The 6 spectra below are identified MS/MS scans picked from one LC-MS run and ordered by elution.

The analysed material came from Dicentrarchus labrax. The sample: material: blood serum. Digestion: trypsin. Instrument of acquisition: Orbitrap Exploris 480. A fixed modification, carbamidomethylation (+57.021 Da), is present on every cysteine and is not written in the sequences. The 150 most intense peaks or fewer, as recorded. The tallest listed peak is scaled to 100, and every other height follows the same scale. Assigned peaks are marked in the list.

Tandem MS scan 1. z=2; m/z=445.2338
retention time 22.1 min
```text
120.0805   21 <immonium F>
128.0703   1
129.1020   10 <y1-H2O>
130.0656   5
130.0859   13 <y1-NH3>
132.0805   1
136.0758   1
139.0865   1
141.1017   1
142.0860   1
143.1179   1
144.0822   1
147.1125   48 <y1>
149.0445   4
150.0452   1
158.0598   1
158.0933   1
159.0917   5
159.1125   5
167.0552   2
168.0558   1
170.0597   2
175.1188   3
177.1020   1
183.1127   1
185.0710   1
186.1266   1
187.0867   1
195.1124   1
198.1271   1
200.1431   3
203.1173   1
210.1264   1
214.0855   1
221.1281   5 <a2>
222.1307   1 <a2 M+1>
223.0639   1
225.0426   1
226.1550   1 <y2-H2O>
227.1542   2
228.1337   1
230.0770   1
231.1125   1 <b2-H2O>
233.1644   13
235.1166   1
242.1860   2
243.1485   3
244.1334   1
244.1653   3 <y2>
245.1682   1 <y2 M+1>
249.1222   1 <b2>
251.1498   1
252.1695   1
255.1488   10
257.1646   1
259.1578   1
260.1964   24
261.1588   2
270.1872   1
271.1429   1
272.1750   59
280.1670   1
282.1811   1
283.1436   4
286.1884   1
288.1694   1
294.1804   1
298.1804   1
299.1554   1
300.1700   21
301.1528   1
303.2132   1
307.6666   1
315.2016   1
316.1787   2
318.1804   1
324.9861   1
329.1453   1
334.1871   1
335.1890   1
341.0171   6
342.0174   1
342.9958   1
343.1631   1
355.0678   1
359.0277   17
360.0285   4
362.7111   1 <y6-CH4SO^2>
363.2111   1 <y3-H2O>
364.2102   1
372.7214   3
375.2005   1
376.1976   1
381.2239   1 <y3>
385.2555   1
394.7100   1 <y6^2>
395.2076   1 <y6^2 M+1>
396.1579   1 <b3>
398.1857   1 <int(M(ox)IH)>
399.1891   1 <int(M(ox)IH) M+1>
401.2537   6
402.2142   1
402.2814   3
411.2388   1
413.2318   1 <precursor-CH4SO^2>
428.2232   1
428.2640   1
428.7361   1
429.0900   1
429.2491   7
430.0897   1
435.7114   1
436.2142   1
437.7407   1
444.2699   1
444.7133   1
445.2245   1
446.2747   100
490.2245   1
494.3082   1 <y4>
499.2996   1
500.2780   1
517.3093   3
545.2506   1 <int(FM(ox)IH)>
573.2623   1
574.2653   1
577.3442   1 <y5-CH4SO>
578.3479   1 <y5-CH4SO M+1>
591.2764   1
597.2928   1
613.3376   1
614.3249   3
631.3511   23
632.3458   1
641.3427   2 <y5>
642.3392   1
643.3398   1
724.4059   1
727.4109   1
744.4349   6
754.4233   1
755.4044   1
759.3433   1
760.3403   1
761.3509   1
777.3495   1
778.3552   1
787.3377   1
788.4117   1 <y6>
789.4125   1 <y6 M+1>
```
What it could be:
#1 TFM(ox)IHPK (99%)

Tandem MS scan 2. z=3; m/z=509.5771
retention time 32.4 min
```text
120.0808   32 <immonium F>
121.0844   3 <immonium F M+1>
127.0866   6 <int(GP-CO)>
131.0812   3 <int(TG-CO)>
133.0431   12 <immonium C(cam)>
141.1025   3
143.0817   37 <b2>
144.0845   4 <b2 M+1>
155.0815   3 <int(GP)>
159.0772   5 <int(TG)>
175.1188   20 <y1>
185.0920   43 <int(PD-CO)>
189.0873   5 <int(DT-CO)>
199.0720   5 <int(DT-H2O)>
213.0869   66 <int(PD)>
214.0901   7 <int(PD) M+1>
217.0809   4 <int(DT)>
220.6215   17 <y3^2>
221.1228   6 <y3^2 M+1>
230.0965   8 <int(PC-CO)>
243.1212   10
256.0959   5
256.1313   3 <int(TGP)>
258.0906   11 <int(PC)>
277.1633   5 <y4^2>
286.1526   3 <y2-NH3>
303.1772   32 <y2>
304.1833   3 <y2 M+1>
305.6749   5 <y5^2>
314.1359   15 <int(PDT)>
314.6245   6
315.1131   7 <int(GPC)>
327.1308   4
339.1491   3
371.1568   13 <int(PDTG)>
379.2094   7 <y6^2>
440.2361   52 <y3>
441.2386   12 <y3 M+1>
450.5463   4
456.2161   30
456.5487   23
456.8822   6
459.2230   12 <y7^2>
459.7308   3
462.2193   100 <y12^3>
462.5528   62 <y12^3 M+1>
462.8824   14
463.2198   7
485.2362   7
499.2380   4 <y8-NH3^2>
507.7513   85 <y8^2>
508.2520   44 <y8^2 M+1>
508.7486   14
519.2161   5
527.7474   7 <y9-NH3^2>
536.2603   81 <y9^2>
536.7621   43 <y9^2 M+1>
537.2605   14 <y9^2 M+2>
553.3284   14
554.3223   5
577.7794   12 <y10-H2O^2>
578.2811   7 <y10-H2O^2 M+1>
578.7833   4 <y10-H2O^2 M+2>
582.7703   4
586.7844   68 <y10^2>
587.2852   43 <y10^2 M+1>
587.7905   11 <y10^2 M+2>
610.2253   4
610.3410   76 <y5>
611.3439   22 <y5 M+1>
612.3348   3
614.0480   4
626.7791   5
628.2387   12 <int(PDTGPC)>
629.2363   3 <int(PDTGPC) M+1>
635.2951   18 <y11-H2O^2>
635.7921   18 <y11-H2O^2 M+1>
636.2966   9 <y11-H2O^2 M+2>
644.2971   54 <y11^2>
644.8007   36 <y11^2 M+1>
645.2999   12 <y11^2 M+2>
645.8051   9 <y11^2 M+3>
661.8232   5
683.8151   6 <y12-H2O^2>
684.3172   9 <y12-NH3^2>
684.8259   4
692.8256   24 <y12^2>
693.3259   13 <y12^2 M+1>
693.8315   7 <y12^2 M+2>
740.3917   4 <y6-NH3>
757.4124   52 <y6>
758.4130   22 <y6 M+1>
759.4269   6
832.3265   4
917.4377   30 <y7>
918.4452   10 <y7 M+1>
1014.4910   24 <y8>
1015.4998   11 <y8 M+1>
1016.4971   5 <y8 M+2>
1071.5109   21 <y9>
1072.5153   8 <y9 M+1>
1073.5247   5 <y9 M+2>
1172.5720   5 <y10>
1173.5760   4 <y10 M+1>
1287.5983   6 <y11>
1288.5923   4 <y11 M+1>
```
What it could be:
#1 AAPDTGPCFGLHQR (99%)

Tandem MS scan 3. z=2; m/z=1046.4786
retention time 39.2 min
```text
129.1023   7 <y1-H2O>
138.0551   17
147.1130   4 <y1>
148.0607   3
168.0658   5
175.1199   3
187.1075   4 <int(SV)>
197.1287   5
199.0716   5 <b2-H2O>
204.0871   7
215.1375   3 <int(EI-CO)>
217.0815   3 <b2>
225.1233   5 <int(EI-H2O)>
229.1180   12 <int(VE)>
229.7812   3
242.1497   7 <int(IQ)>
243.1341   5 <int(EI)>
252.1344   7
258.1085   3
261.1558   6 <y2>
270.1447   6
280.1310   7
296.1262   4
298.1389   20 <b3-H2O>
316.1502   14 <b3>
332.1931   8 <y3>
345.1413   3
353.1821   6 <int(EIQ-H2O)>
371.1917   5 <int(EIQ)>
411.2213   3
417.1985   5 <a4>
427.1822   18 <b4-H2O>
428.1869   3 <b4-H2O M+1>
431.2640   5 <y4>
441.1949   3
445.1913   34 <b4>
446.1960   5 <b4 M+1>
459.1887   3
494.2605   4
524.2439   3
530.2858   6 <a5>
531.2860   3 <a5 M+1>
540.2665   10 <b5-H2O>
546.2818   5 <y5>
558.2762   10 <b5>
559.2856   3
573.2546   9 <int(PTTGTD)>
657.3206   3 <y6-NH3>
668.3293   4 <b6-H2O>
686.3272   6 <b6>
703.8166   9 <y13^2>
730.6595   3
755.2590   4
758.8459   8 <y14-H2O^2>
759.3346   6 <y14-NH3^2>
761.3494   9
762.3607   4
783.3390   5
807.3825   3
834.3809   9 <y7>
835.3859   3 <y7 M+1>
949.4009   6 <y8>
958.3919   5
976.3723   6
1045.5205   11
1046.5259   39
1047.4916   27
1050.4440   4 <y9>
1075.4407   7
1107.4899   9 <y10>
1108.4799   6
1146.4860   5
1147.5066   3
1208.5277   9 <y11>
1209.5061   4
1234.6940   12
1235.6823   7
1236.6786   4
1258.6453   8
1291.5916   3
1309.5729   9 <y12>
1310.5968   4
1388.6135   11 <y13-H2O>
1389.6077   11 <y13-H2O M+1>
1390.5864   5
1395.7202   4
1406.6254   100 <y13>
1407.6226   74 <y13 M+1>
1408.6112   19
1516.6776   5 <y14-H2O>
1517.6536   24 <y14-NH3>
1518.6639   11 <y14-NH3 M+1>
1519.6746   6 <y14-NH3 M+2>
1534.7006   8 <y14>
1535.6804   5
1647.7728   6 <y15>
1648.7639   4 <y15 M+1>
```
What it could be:
#1 ESVEIQPTTGTDCQDVANK (99%)

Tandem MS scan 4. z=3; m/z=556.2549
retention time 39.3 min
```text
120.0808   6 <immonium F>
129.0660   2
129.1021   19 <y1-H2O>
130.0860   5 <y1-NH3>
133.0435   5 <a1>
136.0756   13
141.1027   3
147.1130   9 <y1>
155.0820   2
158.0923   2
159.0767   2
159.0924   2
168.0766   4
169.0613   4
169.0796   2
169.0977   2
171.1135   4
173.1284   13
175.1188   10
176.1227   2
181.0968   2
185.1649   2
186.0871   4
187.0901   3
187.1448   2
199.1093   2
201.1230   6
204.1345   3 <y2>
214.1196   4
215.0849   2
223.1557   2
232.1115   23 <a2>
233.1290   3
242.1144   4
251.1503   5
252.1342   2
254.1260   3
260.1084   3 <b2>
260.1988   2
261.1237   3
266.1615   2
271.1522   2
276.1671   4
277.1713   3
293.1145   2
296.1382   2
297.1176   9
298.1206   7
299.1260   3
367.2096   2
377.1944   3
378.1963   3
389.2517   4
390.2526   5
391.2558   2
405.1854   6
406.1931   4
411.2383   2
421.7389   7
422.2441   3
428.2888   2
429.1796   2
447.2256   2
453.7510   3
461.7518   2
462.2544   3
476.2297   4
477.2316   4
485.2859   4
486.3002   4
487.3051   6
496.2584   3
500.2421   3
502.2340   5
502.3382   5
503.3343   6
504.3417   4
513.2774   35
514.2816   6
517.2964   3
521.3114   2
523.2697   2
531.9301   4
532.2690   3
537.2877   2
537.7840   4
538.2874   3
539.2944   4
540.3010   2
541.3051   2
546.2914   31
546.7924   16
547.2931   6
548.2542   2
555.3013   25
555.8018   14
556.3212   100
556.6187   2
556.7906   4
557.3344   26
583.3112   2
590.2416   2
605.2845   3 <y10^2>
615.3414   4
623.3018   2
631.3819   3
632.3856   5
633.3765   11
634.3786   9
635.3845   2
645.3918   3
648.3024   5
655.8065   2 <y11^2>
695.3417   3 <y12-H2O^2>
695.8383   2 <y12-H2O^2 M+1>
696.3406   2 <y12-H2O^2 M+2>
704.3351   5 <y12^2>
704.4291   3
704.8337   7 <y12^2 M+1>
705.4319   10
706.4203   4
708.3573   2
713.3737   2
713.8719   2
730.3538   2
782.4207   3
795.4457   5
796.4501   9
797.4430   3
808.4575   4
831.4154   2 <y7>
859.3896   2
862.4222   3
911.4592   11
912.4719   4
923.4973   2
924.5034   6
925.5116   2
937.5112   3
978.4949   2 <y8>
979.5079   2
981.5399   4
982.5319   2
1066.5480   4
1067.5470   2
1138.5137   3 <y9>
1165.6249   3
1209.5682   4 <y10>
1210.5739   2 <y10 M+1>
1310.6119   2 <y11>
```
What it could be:
#1 CVPTACFMQRPDGK (90%)

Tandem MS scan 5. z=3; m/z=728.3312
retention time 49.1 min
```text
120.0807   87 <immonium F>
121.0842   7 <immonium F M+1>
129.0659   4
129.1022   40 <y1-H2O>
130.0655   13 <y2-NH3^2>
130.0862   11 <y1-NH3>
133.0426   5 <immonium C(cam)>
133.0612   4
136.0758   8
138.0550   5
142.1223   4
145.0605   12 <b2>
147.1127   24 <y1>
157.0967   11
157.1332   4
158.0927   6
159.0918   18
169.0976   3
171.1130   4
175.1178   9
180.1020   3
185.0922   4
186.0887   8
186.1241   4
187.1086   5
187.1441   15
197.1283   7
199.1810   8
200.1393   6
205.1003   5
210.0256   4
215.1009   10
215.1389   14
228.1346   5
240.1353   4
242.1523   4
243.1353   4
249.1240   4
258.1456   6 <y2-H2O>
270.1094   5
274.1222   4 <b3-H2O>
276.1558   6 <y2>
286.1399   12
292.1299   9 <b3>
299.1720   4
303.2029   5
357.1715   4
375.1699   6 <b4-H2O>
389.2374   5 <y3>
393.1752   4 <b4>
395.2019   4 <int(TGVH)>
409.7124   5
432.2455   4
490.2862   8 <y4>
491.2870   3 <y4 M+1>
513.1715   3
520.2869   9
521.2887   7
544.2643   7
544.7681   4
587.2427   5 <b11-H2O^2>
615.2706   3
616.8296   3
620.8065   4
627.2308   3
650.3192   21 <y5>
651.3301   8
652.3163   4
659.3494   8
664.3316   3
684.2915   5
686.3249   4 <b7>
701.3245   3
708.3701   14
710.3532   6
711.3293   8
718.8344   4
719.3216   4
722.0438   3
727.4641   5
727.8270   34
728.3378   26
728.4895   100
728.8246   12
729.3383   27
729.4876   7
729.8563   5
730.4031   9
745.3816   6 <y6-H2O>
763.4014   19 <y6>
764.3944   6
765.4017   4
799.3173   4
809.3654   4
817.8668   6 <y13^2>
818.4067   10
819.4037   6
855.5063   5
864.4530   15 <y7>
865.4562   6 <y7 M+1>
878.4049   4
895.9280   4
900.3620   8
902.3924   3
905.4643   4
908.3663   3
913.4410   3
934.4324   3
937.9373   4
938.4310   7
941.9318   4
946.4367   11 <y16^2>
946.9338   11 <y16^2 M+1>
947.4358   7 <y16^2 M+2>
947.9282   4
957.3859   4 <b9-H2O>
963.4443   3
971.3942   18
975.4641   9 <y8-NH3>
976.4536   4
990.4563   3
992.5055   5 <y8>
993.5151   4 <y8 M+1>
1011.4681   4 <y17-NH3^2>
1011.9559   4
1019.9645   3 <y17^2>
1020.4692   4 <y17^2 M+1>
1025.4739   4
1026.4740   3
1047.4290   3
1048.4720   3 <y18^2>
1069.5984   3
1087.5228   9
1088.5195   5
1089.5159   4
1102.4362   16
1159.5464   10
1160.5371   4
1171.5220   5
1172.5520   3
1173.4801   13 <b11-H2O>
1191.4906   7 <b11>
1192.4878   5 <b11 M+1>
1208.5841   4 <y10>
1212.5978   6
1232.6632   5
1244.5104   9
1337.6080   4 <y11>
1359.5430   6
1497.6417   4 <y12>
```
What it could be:
#1 SGFTGVHCETDQTLCTLEK (99%)

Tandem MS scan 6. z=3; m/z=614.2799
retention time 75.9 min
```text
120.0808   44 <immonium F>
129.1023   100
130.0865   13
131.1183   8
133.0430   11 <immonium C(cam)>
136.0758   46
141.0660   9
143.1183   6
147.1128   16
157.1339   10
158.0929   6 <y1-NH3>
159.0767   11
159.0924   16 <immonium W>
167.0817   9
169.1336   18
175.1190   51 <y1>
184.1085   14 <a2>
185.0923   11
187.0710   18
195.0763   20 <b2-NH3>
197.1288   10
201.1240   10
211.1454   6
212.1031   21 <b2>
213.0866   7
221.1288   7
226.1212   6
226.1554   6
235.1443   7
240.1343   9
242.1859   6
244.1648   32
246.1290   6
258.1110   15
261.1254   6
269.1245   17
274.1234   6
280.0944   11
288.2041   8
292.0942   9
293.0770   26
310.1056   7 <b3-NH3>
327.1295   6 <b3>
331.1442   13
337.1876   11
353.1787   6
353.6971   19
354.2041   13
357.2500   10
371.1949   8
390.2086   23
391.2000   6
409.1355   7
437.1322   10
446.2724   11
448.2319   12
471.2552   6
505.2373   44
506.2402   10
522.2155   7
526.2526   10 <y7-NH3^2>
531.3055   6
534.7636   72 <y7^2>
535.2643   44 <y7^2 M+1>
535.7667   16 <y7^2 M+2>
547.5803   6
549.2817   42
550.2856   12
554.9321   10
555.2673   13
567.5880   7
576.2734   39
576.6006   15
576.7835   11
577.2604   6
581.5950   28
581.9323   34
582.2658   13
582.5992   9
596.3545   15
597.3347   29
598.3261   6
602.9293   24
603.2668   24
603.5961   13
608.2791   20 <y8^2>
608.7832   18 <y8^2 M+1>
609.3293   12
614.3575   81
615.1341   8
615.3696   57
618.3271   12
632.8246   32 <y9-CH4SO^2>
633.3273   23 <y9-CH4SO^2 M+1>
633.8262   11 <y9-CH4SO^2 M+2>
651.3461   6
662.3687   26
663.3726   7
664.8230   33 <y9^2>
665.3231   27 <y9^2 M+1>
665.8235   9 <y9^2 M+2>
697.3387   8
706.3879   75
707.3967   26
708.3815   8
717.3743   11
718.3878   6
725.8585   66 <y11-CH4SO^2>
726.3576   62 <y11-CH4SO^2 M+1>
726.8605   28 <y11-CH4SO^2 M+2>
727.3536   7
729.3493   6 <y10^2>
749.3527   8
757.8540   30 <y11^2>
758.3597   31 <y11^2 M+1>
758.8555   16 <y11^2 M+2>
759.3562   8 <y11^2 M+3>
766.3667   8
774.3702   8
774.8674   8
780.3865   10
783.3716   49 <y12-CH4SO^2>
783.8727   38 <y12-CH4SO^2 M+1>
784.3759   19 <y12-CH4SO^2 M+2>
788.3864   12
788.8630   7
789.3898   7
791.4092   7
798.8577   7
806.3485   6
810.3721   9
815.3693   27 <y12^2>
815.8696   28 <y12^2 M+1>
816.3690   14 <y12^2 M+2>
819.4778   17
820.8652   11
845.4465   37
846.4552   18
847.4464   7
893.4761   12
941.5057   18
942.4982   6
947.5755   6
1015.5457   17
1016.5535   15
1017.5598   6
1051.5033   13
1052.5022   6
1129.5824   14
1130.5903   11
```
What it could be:
#1 NPDGELM(ox)PWCFFRR (90%)